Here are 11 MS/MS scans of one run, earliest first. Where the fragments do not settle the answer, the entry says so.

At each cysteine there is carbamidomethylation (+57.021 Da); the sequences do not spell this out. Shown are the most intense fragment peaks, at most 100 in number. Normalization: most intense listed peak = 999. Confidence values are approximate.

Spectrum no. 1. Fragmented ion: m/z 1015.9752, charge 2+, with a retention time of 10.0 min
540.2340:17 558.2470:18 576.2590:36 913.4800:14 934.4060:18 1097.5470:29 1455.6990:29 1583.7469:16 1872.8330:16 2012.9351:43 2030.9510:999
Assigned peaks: y10 913.4800; y12 +PS 1097.5470; y16 1455.6990; y17 +Q 1583.7469; b6 576.2590; b10 934.4060; b6-18 558.2470; p 2030.9510
Peptide: ASTTSQPSSSPSPAAGGNTPTK
Confidence in the match: 0.60

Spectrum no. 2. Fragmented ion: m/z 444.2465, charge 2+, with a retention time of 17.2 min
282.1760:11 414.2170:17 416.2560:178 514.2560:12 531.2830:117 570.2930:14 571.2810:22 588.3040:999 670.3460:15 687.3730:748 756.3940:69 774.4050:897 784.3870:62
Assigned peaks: y4 416.2560; y5 +D 531.2830; y6 +G 588.3040; y7 +V 687.3730; y8 +S 774.4050; y5-17 514.2560; y6-18 570.2930; y6-17 571.2810; y7-17 670.3460; y8-18 756.3940; b3-18 282.1760
Peptide: LSVGDGIAR
Confidence in the match: 0.99
Calculated monoisotopic mass: 886.4872 Da | Error: -9.9 ppm | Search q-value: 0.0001 | From protein: ATP synthase subunit alpha (PDIGIT_LOCUS2153, A0A9W4U388) | Location: 76-84

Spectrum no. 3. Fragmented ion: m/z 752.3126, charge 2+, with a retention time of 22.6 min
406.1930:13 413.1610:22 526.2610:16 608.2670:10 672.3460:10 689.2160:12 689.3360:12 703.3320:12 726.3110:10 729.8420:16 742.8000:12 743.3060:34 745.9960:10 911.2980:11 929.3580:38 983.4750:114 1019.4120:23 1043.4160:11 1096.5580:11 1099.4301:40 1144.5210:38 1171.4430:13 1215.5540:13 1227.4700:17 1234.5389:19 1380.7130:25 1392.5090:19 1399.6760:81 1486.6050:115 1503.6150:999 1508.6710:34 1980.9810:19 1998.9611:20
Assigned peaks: y6 689.3360; y11 1227.4700; b3 +IYE 406.1930; b10 1171.4430; b8-18 911.2980; p-18^2+ 743.3060; p 1503.6150
Peptide: IYEAVDANLEEGK with an iron(III) ion in place of three protons (+52.911 Da); the site is not settled
Confidence in the match: 0.40

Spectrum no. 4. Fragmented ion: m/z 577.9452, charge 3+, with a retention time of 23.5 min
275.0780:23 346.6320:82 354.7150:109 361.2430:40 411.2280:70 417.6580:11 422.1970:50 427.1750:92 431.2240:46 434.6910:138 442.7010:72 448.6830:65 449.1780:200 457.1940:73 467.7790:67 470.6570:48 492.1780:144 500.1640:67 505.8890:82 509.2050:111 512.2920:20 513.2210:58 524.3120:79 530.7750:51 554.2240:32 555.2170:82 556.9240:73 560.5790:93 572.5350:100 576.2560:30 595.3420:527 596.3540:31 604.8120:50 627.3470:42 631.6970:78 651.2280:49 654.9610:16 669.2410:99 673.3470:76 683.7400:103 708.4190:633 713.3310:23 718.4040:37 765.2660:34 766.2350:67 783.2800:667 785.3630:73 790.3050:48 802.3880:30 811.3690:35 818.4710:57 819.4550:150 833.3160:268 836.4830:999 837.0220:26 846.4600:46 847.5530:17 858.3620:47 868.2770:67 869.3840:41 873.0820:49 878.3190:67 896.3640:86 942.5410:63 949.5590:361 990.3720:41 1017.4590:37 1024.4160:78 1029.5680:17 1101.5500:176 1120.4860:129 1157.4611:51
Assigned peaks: y3 +LTK 361.2430; y4 +Y 524.3120; y5 +A 595.3420; y6 +I 708.4190; y6^2+ 354.7150; y7 +Q 836.4830; y8 +L 949.5590; y13^2+ 802.3880; b4 509.2050; b5 +C 669.2410; b6 +N 783.2800; b7 +L 896.3640; b7^2+ 448.6830; b8 +Q 1024.4160; y7-18 818.4710; y7-17 819.4550; b4-17 492.1780; b5-18 651.2280; b6-18 765.2660; b9-17 1120.4860; internal-CN 275.0780
Peptide: QHQDCNLQIAYLTK
Confidence in the match: 0.99
Calculated monoisotopic mass: 1730.8410 Da | Error: -15.7 ppm | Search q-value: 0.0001 | From protein: 2-oxoglutarate dehydrogenase, mitochondrial (PDIGIT_LOCUS3698, A0A9W4U744) | Location: 842-855

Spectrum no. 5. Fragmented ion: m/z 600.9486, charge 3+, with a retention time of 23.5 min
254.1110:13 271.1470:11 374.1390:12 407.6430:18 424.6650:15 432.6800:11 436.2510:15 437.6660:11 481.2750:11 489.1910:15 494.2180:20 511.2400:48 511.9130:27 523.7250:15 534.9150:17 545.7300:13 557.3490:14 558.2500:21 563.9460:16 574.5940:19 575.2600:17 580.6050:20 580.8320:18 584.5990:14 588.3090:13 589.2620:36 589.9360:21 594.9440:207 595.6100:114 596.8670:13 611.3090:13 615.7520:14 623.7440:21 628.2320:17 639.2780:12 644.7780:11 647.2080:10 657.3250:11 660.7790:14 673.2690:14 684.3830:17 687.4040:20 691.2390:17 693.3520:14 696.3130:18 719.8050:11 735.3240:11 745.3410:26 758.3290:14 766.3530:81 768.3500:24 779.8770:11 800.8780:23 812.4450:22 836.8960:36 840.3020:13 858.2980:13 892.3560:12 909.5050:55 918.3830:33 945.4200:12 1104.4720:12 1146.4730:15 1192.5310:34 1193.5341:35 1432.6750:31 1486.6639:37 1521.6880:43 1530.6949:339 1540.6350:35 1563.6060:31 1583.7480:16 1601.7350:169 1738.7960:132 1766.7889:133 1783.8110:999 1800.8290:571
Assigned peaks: y6 684.3830; y7 +Q 812.4450; y8 +P 909.5050; y11^2+ +E(+52.91)TQ 660.7790; y13 +PI 1530.6949; y14 +A 1601.7350; y15^2+ +A 836.8960; b5 481.2750; y14-18 1583.7480; b3-17 254.1110; b14-17 1540.6350; p-18^3+ 594.9440; p 1800.8290
Peptide: QAAPIETQPQEIPTPK plus an iron(III) ion in place of three protons (+52.911 Da), site not determined
Confidence in the match: 0.30

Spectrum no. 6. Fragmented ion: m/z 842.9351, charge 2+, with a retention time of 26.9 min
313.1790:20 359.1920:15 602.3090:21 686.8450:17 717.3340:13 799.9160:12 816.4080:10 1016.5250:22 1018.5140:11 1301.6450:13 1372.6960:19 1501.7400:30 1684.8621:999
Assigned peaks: y3 +PDK 359.1920; y5 +KD 602.3090; y6 +D 717.3340; y7 +V 816.4080; y9 +SL 1016.5250; y12 +GID 1301.6450; y13 +A 1372.6960; y13^2+ 686.8450; p 1684.8621
Peptide: AIGAAGIDSLVDKDPDK
Confidence in the match: 0.90
Calculated monoisotopic mass: 1683.8679 Da | Error: -7.3 ppm | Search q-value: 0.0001 | From protein: Mitochondrial glycine transporter (PDIGIT_LOCUS828, A0A9W4XGL9) | Location: 706-722

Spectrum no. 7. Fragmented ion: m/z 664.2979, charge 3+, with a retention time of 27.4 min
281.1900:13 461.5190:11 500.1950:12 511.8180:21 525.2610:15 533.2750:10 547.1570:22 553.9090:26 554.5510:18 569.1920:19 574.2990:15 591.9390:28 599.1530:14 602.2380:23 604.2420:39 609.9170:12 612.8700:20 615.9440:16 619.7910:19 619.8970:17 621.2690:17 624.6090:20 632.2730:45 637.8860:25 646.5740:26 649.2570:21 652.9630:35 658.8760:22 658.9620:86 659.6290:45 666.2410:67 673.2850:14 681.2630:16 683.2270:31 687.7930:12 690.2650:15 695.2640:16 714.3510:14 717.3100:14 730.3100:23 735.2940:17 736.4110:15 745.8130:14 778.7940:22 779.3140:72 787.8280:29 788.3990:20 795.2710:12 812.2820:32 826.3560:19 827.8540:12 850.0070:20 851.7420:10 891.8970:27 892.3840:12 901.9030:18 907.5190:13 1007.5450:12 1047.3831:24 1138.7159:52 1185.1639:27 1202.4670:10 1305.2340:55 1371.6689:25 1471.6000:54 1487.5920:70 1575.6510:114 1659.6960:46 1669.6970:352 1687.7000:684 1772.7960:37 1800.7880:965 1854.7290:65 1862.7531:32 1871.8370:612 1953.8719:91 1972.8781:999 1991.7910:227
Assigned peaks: -
Peptide: no peptide assigned

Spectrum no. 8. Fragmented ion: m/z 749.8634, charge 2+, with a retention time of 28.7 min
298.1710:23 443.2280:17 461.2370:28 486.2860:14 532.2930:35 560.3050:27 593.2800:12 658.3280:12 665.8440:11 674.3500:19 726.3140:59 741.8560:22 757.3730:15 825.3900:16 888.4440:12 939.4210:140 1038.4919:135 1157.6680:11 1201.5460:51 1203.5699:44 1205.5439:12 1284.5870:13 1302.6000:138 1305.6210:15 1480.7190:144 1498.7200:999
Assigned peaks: y6 726.3140; y7 +V 825.3900; y8 +N 939.4210; y9 +V 1038.4919; y10 +Y 1201.5460; y11 +T 1302.6000; b3 +PVT 298.1710; b4 +Y 461.2370; b5 +V 560.3050; b6 +N 674.3500; b8 +VD 888.4440; y5-18 593.2800; y11-18 1284.5870; b4-18 443.2280; b11-18 1203.5699; p 1498.7200
Peptide: PVTYVNVDMTTMK
Confidence in the match: 0.99
Calculated monoisotopic mass: 1497.7207 Da | Error: -5.7 ppm | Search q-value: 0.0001 | From protein: Bleomycin hydrolase (PDIGIT_LOCUS3864, A0A9W4U6T5) | Location: 423-435

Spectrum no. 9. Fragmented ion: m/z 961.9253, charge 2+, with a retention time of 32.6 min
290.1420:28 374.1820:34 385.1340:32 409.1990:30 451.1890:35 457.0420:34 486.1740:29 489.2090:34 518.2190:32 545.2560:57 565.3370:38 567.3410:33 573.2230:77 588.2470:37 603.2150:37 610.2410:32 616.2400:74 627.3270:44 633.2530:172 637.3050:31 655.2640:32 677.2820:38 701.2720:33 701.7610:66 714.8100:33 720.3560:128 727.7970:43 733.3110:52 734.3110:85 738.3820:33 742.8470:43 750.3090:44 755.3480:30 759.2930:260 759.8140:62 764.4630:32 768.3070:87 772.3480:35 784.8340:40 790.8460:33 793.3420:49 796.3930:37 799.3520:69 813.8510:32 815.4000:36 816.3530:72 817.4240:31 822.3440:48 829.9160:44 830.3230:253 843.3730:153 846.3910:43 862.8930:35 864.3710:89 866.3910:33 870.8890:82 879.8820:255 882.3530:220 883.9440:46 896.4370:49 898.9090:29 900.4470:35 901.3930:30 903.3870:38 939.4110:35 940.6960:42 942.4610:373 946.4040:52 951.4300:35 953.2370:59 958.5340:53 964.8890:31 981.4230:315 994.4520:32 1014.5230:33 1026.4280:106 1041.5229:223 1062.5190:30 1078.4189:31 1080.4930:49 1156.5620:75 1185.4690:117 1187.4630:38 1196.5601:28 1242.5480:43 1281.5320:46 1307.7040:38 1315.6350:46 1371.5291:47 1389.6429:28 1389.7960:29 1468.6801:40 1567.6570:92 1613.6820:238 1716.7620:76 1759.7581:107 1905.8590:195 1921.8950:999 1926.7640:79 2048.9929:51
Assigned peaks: y5 610.2410; y7 +SA 768.3070; y8 +N 882.3530; y9 +V 981.4230; y10 +V 1080.4930; b5 518.2190; b6 +D 633.2530; b8 +PI 843.3730; b9 +V 942.4610; b10 +V 1041.5229; y7-18 750.3090
Peptide: VGTMEDPIVVNSAGNEQY
Confidence in the match: 0.90
Calculated monoisotopic mass: 1921.8728 Da | Error: -19.1 ppm | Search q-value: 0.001 | From protein: Cytochrome c oxidase subunit 4, mitochondrial (PDIGIT_LOCUS7793, A0A9W4UHC9) | Location: 110-127

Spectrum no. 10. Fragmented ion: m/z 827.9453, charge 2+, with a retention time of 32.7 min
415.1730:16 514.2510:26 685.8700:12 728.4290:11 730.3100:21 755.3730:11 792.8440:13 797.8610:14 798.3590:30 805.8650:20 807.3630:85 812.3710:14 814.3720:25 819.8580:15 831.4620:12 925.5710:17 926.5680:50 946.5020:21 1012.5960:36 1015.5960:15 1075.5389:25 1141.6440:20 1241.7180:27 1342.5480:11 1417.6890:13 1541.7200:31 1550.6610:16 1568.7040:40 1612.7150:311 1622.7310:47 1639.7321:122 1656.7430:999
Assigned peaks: y9 925.5710; y10 +S 1012.5960; y11 +E 1141.6440; b5 514.2510
Peptide: GEVEVESPTGISILPK
Confidence in the match: 0.60

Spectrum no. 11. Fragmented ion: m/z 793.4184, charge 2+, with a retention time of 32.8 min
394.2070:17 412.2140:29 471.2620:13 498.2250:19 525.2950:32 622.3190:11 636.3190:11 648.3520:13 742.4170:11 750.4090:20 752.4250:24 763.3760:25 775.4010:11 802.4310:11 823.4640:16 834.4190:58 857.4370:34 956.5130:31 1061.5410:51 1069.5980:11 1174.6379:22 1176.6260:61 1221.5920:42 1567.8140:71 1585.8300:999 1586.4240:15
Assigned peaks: y6 648.3520; y7 +D 763.3760; y8 +A 834.4190; y10 +NL 1061.5410; y11 +L 1174.6379; b5 412.2140; b6 +L 525.2950; b8 +NL 752.4250; b9 +A 823.4640; b5-18 394.2070; b7-17 622.3190; b13-18 1221.5920; p 1585.8300
Peptide: SPAGVLNLADATELSK
Confidence in the match: 0.90
Calculated monoisotopic mass: 1584.8359 Da | Error: -8.6 ppm | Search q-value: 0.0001 | From protein: PH domain-containing protein (PDIGIT_LOCUS1095, A0A9W4U303) | Location: 151-166

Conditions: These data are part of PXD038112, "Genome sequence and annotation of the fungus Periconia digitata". The sample was prepared from Periconia digitata. Sample conditions: strain: Y3 (CNCM I-4278); material: mycelium. The protein sample was treated with trypsin for digestion. Acquisition was done on timsTOF Pro.